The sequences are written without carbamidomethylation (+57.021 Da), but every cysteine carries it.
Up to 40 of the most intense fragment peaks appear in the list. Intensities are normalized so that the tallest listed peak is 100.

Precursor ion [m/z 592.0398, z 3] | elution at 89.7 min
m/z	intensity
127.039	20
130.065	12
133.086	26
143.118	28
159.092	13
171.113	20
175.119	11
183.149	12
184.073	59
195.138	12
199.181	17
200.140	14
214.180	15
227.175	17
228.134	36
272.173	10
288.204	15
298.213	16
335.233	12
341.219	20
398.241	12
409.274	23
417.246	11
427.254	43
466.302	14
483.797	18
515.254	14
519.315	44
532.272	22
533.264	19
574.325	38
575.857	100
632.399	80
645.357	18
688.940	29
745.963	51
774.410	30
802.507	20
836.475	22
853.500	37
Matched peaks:
ion	m/z
y1	175.12
y2	272.17
y7	853.50
y7^2	427.25
y8^2	483.80
y9^2	519.32
y10^2	575.86
y11^2	632.40
y12^2	688.94
y13^2	745.96
y14^2	802.51
b2	171.11
b4	398.24
y7-17	836.48
a2	143.12
internal-LL-28	199.18
internal-LN-28	200.14
internal-LL	227.18
internal-LN	228.13
internal-ILA	298.21
internal-LLN	341.22
Assignment: GLLNLILALPTNLRPR (prob. 0.99)
Chemical formula: C81H144N24O20 | Calculated monoisotopic mass: 1773.0989 Da | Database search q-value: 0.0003 | Observed mass: 1773.098 Da

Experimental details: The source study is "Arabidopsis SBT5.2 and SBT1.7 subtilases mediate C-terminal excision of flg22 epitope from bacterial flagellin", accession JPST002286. Experimental condition: organism: Arabidopsis thaliana; strain: Columbia; material: leaf apoplastic fluid; genotype: wild type; extract: Lys-C/trypsin digest. Peptides were produced with trypsin as the protease. MS instrument: Q Exactive | fragmentation: HCD.